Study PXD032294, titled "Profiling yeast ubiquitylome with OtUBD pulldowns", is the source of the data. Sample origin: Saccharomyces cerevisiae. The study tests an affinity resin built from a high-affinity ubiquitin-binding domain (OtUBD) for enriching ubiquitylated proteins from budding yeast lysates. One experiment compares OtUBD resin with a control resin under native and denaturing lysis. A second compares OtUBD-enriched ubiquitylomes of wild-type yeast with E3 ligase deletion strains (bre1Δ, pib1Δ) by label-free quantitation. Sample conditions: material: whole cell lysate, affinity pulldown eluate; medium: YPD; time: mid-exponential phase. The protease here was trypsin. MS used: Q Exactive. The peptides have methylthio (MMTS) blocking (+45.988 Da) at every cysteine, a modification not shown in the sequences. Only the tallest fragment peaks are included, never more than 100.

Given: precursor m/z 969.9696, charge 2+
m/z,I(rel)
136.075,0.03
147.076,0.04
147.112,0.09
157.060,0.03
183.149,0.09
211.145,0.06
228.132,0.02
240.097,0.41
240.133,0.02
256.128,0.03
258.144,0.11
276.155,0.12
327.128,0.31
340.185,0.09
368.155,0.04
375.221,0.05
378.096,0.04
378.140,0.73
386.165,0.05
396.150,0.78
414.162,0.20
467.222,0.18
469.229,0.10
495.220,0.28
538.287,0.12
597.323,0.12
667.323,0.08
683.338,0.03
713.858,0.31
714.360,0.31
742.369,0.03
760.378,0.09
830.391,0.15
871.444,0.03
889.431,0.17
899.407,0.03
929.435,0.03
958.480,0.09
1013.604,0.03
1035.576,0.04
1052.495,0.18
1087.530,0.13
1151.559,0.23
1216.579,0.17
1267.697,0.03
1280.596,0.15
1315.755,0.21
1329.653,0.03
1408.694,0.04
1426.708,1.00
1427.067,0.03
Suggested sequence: [Gln->pyro-Glu]-QQSSVPLEEKYEYVEK
Estimated probability: 0.99
Runners-up: nothing close
Modifications: cyclisation to pyroglutamate on the N-terminus | Formula: C87H131N19O31 | Share of listed intensity explained: 69% | Bond coverage: 14 of 15 | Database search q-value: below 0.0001 | Source protein: ATP-dependent permease PDR12 (PDR12, Q02785) | Protein positions: 946-961 | Organism: Saccharomyces cerevisiae | Neutral mass: 1937.925 Da
Assigned peaks: 147.112 y1, 276.155 y2, 375.221 y3, 538.287 y4, 667.323 y5, 830.391 y6, 958.480 y7, 1087.530 y8, 1216.579 y9, 1329.653 y10, 1426.708 y11, 713.858 y11++, 240.097 b2, 327.128 b3, 414.162 b4, 258.144 y2-H2O, 1408.694 y11-H2O, 396.150 b4-H2O, 495.220 b5-H2O, 386.165 a4, 183.149 int. PL-CO, 211.145 int. PL, 340.185 int. PLE, 469.229 int. PLEE, 597.323 int. PLEEK, 136.075 immonium Y, 714.360 y11++ isotope